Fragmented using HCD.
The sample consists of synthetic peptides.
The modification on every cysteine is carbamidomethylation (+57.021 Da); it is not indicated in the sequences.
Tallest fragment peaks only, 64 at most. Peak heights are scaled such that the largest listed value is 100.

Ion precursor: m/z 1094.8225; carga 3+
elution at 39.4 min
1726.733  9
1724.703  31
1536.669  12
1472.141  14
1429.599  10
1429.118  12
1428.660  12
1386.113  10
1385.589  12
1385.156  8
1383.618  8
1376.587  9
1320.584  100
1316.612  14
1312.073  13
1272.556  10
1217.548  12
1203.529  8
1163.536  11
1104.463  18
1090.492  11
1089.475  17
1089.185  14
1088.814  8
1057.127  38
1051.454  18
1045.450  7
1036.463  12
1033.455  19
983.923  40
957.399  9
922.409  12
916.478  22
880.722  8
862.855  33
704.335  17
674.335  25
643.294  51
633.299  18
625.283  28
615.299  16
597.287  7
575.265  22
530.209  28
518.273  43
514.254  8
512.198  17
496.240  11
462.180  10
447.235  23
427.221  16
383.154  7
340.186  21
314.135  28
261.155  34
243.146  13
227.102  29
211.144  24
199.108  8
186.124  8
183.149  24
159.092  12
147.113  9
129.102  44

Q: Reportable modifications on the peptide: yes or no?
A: No, none.

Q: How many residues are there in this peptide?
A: Its length is 30 residues.

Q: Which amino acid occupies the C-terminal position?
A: K, that is, lysine.

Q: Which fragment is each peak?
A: 1320.584 y24^2+, 643.294 b6, 129.102 y1-H2O, 518.273 y4, 983.923 y18^2+, 1057.127 y29^3+, 261.155 y2, 862.855 y15^2+, 1724.703 y15, 227.102 internal PE, 530.209 internal PESSE, 625.283 b6-H2O, 314.135 internal PES, 674.335 internal PGCFLV, 211.144 b2, 183.149 a2, 447.235 y3, 575.265 internal PGCFL, 340.186 b3, 1033.455 y19^2+, 1104.463 b10, 633.299 y5, 704.335 y6, 615.299 a6, 427.221 b4, 1316.612 b12, 1472.141 y27^2+, 243.146 y2-H2O, 1312.073 y24-NH3^2+, 159.092 imm. W, 1036.463 y9, 1217.548 b11, 1536.669 y28^2+, 922.409 y8, 1163.536 y21^2+, 496.240 b5-H2O, 462.180 internal PGCF, 147.113 y1, 957.399 b9, 1376.587 y25-NH3^2+, 1088.814 precursor-H2O^3+, 199.108 internal PE-CO, 186.124 internal GK, 514.254 b5

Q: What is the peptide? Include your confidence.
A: LPESSEPGCFLVGGKPSSCQENSMADAWNK - 0.98